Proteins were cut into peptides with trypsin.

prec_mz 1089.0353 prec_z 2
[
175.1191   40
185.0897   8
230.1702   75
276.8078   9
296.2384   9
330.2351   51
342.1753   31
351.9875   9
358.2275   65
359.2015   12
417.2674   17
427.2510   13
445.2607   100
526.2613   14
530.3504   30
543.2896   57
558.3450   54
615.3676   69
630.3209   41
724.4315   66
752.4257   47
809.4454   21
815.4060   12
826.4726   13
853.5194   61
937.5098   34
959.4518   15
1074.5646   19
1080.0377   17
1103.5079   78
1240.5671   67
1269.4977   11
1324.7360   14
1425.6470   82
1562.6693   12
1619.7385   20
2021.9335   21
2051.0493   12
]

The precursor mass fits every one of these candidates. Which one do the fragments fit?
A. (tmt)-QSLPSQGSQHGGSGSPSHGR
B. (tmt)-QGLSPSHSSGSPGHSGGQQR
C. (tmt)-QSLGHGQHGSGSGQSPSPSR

Candidate C, (tmt)-QSLGHGQHGSGSGQSPSPSR. Matches (b and y ions) = 5 for A, 3 for B and 18 for C.

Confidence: firm, 99%
What each peak is: {"y1": 175.1191, "whole tag": 230.1702, "a1": 330.2351, "y3-NH3": 342.1753, "b1": 358.2275, "y3": 359.2015, "a2": 417.2674, "b2-H2O": 427.2510, "b2": 445.2607, "y5-NH3": 526.2613, "a3": 530.3504, "y5": 543.2896, "b3": 558.3450, "b4": 615.3676, "y6": 630.3209, "a5": 724.4315, "b5": 752.4257, "b6": 809.4454, "y8": 815.4060, "b7": 937.5098, "y10": 959.4518, "b8": 1074.5646, "precursor-H2O++": 1080.0377, "y12": 1103.5079, "y13": 1240.5671, "y15": 1425.6470, "y17": 1619.7385}